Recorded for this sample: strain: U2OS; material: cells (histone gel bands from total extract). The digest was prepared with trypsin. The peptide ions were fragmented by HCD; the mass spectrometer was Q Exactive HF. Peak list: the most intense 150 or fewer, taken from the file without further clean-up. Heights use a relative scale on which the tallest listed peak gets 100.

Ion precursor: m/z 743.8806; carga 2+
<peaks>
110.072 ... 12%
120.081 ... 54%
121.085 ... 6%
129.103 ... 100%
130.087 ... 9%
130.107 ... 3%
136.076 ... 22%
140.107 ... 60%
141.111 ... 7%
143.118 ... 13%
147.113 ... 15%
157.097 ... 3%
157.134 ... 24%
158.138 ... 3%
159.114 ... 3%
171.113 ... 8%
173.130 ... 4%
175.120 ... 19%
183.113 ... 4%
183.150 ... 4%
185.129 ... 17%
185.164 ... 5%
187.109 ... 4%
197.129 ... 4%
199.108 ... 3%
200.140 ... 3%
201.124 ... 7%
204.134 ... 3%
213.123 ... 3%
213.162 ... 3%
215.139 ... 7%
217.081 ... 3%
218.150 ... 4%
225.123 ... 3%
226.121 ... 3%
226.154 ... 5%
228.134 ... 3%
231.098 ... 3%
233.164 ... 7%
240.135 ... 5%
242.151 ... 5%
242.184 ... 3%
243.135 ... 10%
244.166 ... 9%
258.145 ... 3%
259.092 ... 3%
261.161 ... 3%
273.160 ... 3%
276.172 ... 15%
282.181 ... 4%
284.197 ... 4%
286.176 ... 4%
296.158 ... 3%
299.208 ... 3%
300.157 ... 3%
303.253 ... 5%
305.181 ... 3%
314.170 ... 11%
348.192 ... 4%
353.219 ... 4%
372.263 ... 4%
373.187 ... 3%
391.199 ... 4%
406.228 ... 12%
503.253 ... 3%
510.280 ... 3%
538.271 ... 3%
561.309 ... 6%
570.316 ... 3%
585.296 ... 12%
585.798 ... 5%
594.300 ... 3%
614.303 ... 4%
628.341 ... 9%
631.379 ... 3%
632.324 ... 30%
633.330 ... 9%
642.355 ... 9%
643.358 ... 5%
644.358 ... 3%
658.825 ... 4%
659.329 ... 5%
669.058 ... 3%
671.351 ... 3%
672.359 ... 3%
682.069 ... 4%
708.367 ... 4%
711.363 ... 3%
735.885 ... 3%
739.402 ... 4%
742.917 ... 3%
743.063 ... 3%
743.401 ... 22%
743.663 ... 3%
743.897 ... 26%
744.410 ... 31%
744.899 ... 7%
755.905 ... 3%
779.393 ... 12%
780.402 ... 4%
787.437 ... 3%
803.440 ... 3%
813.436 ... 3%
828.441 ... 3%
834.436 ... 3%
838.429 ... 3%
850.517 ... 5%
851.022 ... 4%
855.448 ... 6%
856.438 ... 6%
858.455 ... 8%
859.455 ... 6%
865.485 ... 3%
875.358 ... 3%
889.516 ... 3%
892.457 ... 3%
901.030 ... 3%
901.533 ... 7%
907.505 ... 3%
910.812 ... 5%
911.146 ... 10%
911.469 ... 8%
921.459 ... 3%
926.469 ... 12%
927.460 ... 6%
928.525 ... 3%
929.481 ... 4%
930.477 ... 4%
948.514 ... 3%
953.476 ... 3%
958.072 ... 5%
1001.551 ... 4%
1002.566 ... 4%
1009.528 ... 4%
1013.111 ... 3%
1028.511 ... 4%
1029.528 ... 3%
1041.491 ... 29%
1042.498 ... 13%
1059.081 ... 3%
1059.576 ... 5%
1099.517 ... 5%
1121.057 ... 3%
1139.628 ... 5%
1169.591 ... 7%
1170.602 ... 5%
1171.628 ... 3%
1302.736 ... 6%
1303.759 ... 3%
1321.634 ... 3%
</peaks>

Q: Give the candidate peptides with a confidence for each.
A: GLFKDFFPETGTK
Confidence: near certain, 99%
Competing matches: nothing close

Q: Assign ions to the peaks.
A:
* 147.113 = y1
* 305.181 = y3
* 406.228 = y4
* 632.324 = y6
* 779.393 = y7
* 926.469 = y8
* 1041.491 = y9
* 1169.591 = y10
* 585.296 = y10++
* 658.825 = y11++
* 171.113 = b2
* 561.309 = b5
* 708.367 = b6
* 855.448 = b7
* 129.103 = y1-H2O
* 130.087 = y1-NH3
* 614.303 = y6-H2O
* 838.429 = b7-NH3
* 143.118 = a2
* 391.199 = int FKD
* 120.081 = F immonium
* 121.085 = F immonium 13C
* 130.107 = y1-H2O 13C
* 585.798 = y10++ 13C
* 633.330 = y6 13C
* 659.329 = y11++ 13C
* 780.402 = y7 13C
* 1042.498 = y9 13C
* 1170.602 = y10 13C

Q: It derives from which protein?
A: Tyrosine--tRNA ligase, mitochondrial (YARS2, Q9Y2Z4), residues 46 to 58.